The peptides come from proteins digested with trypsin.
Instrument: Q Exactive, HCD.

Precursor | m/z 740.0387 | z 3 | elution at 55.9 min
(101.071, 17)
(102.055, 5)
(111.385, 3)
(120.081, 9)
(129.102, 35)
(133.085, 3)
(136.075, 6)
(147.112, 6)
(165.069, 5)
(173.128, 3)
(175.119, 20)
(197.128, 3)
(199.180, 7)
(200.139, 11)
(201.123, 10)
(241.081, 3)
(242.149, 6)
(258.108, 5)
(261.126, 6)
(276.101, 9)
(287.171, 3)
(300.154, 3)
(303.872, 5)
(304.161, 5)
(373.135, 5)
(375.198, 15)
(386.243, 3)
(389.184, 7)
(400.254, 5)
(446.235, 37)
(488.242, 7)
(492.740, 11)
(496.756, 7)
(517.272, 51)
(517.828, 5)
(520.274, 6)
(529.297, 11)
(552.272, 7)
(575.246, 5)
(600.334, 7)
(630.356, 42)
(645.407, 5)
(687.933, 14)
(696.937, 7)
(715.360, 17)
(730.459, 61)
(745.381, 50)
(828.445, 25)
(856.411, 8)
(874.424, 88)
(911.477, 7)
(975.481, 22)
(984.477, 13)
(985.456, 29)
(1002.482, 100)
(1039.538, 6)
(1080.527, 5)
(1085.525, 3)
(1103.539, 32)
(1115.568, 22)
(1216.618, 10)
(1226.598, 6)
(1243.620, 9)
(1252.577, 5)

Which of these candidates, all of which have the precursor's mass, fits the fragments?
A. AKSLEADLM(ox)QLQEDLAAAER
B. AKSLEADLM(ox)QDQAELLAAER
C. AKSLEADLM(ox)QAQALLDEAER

A; AKSLEADLM(ox)QLQEDLAAAER. Count the b and y ions that match: 23 for A, 17 for B and 16 for C.

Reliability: 99%
Marked peaks: 175.119 -> y1 | 304.161 -> y2 | 375.198 -> y3 | 446.235 -> y4 | 517.272 -> y5 | 630.356 -> y6 | 745.381 -> y7 | 874.424 -> y8 | 1002.482 -> y9 | 1115.568 -> y10 | 1243.620 -> y11 | 200.139 -> b2 | 287.171 -> b3 | 400.254 -> b4 | 529.297 -> b5 | 600.334 -> b6 | 715.360 -> b7 | 828.445 -> b8 | 975.481 -> b9 | 488.242 -> b9++ | 1103.539 -> b10 | 552.272 -> b10++ | 1216.618 -> b11 | 856.411 -> y8-H2O | 984.477 -> y9-H2O | 985.456 -> y9-NH3 | 492.740 -> y9-H2O++ | 1226.598 -> y11-NH3 | 911.477 -> b9-CH4SO | 1039.538 -> b10-CH4SO | 1085.525 -> b10-H2O | 173.128 -> internal SL-CO | 201.123 -> internal SL | 242.149 -> internal QL | 258.108 -> internal QE | 261.126 -> internal LM(ox) | 276.101 -> internal M(ox)Q | 300.154 -> internal ADL | 373.135 -> internal QED | 389.184 -> internal LM(ox)Q | 101.071 -> imm Q | 102.055 -> imm E